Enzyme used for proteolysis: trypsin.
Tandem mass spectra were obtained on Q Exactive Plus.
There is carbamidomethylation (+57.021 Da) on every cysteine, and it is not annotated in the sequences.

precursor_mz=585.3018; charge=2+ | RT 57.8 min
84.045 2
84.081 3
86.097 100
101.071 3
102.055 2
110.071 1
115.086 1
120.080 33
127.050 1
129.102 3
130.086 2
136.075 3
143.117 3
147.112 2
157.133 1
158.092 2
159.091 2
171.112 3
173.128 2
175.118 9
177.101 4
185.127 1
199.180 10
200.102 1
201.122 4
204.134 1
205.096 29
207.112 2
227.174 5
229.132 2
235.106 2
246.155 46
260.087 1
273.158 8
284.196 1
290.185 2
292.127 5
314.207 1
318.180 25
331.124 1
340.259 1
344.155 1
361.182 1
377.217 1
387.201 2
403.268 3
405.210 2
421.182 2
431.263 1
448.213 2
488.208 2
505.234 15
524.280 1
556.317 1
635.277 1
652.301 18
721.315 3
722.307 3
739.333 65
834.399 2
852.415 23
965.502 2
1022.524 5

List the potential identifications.
FGLISFGSDAR
Est. probability: 99%

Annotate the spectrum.
- Imm-L/I, 86.097
- y7, 739.333
- y2, 246.155
- Imm-F, 120.080
- b2, 205.096
- b3, 318.180
- y8, 852.415
- y6, 652.301
- y5, 505.234
- int LI-CO, 199.180
- y1, 175.118
- y10, 1022.524
- int LI, 227.174
- int SFG, 292.127
- a2, 177.101
- int IS, 201.122
- int GL-CO, 143.117
- a4, 403.268
- y7-NH3, 722.307
- int GL, 171.112
- int SF-CO, 207.112
- y1-NH3, 158.092
- int SF, 235.106
- y9, 965.502
- y4, 448.213
- y5-NH3, 488.208
- int IS-CO, 173.128
- int ISFG, 405.210
- a3, 290.185
- y8-H2O, 834.399
- int GSDA, 331.124
- int GLI, 284.196
- y3-NH3, 344.155
- y3, 361.182
- int LIS, 314.207
- b4, 431.263
- y6-NH3, 635.277
- int GSD, 260.087

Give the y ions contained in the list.
y1, y2, y3, y4, y5, y6, y7, y8, y9 and y10.